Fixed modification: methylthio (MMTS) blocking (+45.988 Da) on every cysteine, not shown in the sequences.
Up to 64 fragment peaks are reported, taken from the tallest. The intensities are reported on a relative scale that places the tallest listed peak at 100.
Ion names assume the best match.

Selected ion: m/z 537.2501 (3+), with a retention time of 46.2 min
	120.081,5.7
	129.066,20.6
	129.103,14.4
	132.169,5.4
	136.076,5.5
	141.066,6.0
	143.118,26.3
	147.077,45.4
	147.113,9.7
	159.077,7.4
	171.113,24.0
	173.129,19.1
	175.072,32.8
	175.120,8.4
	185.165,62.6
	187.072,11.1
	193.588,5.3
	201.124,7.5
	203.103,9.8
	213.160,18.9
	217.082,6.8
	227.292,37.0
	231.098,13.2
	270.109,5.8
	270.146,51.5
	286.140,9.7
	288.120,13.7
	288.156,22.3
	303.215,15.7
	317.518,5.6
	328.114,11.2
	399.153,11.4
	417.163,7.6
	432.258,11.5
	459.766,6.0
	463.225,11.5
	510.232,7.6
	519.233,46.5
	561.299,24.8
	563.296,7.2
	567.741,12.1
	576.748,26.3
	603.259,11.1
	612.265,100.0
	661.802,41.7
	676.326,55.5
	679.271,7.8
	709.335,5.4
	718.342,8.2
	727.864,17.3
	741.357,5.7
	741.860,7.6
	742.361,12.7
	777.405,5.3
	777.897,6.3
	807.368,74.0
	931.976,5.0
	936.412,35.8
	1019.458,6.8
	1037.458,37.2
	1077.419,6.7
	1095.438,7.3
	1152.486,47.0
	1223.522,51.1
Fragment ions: {"612.265": "y10^2", "807.368": "y6", "185.165": "int. LV-CO", "676.326": "y5", "270.146": "b3-H2O", "1223.522": "y10", "1152.486": "y9", "519.233": "y8^2", "147.077": "a2", "661.802": "y11^2", "1037.458": "y8", "936.412": "y7", "175.072": "b2", "576.748": "y9^2", "143.118": "int. VA-CO", "561.299": "y4", "171.113": "int. VA", "288.156": "b3", "173.129": "int. SL-CO", "213.160": "int. LV", "303.215": "y2", "129.103": "y1-H2O", "288.120": "int. ADT", "231.098": "int. TE", "567.741": "y9-H2O^2", "432.258": "y3", "603.259": "y10-H2O^2", "187.072": "int. AD", "203.103": "int. TE-CO", "147.113": "y1", "286.140": "int. VAD", "718.342": "y12^2", "510.232": "y8-H2O^2", "417.163": "int. ADTE", "201.124": "int. SL", "159.077": "int. AD-CO", "1019.458": "y8-H2O", "217.082": "int. DT", "270.109": "int. ADT-H2O", "709.335": "y12-H2O^2"}
Candidates, best first:
1. SSLVADTEMDEERK - high
Modified residues: none | Precursor mass error: -1.0 ppm | Backbone bonds with an ion: 12 of 13 | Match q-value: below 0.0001

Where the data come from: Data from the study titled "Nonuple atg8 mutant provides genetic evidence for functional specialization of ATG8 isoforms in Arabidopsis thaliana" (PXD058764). The sample comes from Arabidopsis thaliana. Conditions of this sample: strain: Col-0; material: seedlings, 7-day-old; extract: streptavidin pull-down of biotinylated proteins, on-bead trypsin digest. Enzyme used for proteolysis: trypsin. Measured on Orbitrap Exploris 480 (HCD).